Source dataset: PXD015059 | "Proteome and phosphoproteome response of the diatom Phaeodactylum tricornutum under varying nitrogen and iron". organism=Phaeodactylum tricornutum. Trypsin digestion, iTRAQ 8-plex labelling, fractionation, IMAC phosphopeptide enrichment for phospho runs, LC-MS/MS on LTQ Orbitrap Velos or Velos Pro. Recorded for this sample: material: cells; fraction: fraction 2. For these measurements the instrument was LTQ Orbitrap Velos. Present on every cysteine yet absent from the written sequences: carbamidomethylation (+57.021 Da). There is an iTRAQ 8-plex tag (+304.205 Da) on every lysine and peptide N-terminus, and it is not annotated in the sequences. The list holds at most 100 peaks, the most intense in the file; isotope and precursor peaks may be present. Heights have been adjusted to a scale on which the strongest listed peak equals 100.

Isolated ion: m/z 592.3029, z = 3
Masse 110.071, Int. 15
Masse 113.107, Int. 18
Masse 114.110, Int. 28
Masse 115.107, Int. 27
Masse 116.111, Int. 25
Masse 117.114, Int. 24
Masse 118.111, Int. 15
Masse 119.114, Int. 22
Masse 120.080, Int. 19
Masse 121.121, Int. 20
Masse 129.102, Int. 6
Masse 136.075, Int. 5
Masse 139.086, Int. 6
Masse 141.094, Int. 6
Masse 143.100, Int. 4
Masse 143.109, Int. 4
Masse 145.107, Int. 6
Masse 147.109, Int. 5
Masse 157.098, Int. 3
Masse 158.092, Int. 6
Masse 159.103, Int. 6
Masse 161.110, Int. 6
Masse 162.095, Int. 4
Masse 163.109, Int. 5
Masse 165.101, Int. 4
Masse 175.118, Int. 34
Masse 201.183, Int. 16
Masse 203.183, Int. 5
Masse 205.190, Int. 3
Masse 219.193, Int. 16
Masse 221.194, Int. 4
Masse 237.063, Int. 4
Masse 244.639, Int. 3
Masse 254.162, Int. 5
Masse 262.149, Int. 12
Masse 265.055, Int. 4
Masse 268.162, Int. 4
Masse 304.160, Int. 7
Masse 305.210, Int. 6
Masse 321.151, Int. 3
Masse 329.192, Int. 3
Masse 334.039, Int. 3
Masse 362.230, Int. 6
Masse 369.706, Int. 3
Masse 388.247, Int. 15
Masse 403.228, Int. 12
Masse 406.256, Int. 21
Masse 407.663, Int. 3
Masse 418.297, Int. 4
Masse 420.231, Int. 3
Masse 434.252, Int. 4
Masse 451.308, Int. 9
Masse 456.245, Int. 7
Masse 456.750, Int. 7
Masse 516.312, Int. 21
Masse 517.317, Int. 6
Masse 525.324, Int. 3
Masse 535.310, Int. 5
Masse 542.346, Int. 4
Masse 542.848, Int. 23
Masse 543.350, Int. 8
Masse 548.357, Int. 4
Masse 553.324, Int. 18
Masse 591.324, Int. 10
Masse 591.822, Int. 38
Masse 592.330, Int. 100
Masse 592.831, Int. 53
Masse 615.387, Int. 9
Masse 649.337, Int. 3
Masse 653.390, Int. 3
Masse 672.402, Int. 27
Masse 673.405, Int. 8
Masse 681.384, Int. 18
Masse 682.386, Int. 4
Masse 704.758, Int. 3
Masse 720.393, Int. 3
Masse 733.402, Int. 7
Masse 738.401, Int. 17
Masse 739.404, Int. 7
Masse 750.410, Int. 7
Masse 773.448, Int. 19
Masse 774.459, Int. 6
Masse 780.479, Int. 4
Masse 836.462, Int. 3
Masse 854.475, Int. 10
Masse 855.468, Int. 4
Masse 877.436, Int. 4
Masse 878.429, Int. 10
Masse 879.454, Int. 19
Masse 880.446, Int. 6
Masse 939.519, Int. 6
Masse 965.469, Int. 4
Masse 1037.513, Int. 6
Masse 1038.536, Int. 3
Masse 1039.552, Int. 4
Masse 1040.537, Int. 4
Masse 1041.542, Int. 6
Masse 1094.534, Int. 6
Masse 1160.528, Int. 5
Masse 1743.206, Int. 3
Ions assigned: {"175.118": "y1", "304.160": "y2", "403.228": "y3", "516.312": "y4", "615.387": "y5", "672.402": "y6", "1037.513": "y9", "1094.534": "y10", "406.256": "b1", "553.324": "b2", "681.384": "b3", "738.401": "b4", "1160.528": "b8", "158.092": "y1-NH3", "939.519": "y9-H3PO4", "535.310": "b2-H2O", "720.393": "b4-H2O", "525.324": "a2", "653.390": "a3", "305.210": "tag ion", "113.107": "reporter ion", "114.110": "reporter ion", "115.107": "reporter ion", "116.111": "reporter ion", "117.114": "reporter ion", "118.111": "reporter ion", "119.114": "reporter ion", "121.121": "reporter ion", "517.317": "y4 isotope", "673.405": "y6 isotope", "682.386": "b3 isotope", "739.404": "b4 isotope"}
Sequence: TFQGP[+15.9949]AT[+79.9663]GVIVER (99%)
Mods: oxidation on P5 and phosphorylation on T7
Matched intensity: 41%